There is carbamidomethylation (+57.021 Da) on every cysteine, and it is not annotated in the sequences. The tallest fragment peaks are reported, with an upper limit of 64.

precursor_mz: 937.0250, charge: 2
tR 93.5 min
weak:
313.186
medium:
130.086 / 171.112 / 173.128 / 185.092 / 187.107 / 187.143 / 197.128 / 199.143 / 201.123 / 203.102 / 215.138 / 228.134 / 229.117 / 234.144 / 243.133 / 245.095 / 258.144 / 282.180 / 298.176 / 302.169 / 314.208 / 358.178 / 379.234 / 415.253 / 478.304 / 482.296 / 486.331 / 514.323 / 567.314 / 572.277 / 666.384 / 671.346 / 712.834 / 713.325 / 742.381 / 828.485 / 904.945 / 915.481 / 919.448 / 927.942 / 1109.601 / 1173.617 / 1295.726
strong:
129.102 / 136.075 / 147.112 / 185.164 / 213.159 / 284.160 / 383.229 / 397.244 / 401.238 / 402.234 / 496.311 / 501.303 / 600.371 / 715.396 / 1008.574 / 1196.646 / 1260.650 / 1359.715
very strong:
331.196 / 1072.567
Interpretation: VITTVVSTPM(+15.99)IDVVAPSK (0.99)
Chemical formula: C83H145N19O27S
Precursor error: +4.1 ppm
Intensity explained: 80%
Bond coverage: 15 of 17
Measured neutral mass: 1872.035 Da
Order not fixed by the main ion series: V1-I2, P9-M10
Labelled peaks: 129.102 -> y1-H2O, 130.086 -> y1-NH3, 147.112 -> y1, 171.112 -> internal-VA, 173.128 -> internal-TV-CO, 185.092 -> internal-PS, 185.164 -> a2, 187.107 -> internal-VS, 187.143 -> internal-IT-CO, 197.128 -> internal-IT-H2O, 199.143 -> internal-VV, 201.123 -> internal-TV, 203.102 -> internal-TT, 213.159 -> b2, 215.138 -> internal-IT, 229.117 -> internal-ID, 234.144 -> y2, 245.095 -> internal-PM(+15.99), 284.160 -> internal-TTV-H2O, 302.169 -> internal-TTV, 313.186 -> y3-H2O, 314.208 -> b3, 331.196 -> y3, 358.178 -> internal-PM(+15.99)I, 397.244 -> b4-H2O, 401.238 -> internal-TTVV, 402.234 -> y4, 415.253 -> b4, 486.331 -> a5, 496.311 -> b5-H2O, 501.303 -> y5, 514.323 -> b5, 572.277 -> internal-PM(+15.99)IDV, 600.371 -> y6, 671.346 -> internal-PM(+15.99)IDVV, 715.396 -> y7, 828.485 -> y8, 1008.574 -> y10-CH4SO, 1072.567 -> y10, 1173.617 -> y11, 1196.646 -> y12-CH4SO, 1260.650 -> y12, 1295.726 -> y13-CH4SO, 1359.715 -> y13

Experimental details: Cleavage enzyme: trypsin. MS/MS on Q Exactive Plus, fragmentation by HCD.